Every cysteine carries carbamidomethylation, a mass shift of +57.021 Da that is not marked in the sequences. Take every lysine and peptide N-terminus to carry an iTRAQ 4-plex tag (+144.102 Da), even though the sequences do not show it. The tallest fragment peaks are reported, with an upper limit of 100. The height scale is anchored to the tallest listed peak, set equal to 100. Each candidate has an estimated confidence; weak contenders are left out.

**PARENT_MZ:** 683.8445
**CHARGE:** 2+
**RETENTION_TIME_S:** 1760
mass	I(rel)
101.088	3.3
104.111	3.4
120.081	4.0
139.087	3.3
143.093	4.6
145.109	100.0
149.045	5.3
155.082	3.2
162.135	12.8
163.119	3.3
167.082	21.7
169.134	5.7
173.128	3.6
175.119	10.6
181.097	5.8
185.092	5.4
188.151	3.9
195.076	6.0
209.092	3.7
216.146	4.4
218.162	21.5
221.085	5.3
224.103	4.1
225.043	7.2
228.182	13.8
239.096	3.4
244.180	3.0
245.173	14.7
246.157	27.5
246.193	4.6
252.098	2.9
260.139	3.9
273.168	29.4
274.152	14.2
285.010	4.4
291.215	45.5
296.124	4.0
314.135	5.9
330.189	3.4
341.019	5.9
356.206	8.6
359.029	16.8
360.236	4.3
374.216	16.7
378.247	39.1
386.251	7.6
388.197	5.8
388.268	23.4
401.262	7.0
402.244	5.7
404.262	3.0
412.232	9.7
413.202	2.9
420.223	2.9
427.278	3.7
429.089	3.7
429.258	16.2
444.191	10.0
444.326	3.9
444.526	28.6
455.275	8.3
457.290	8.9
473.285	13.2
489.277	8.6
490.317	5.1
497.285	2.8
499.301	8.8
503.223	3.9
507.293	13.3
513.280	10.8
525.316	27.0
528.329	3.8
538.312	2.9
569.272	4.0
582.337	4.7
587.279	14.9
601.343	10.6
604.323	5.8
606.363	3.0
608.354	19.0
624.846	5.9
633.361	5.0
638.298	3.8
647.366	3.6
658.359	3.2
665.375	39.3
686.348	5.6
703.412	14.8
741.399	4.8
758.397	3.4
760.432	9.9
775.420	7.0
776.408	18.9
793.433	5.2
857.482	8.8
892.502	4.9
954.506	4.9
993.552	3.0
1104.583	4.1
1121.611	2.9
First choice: TPS(ph)PGPVESK
Chance of being right: 0.99
Mods: phosphorylation on S3 | Calculated monoisotopic mass: 1365.6785 Da | Precursor mass error: -3.0 ppm | Explained intensity: 31% | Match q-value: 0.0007 | Observed mass: 1365.674 Da | Order taken from the database: P2-S3
Fragment ions:
291.215: y1+
378.247: y2+
507.293: y3+
606.363: y4+
703.412: y5+
760.432: y6+
857.482: y7+
246.157: b1+
360.236: y2-H2O+
489.277: y3-H2O+
412.232: b3-H3PO4+
218.162: a1+
413.202: int. PVES
145.109: cleaved tag

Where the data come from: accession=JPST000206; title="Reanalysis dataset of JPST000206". The biological material was derived from Homo sapiens. The protease used was trypsin. Spectrometer: LTQ Orbitrap Velos.